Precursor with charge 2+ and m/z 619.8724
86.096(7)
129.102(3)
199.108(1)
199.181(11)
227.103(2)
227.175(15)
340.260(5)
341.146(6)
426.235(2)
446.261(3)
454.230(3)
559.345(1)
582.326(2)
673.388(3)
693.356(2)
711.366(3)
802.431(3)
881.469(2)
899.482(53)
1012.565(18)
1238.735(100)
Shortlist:
1. LLLPENLKEGL [confident, 99%]
Mods: none | Monoisotopic mass: 1237.7282 Da | Bonds covered: 6 of 10 | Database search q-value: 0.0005 | Order not shown by the fragments: K8-L11
Peak annotations: immonium L/I at 86.10, internal PE-CO at 199.11, a2 at 199.18, internal PE at 227.10, b2 at 227.18, b3 at 340.26, internal PEN at 341.15, y4 at 446.26, internal LPEN at 454.23, y5 at 559.35, internal PENLK at 582.33, y6 at 673.39, internal PENLKE at 711.37, y7 at 802.43, y8-H2O at 881.47, y8 at 899.48, y9 at 1012.57, parent at 1238.74

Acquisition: The biological source of the sample is Homo sapiens. Experimental condition: run type: fraction series; strain: SK-N-MC expressing HLA-A*02:01; material: cells; health: Ewing sarcoma; treatment: untreated; extract: HLA class I peptides (bb7.2 immunoprecipitation); fraction: 9. No protease was added before measurement. Measured on Orbitrap Fusion.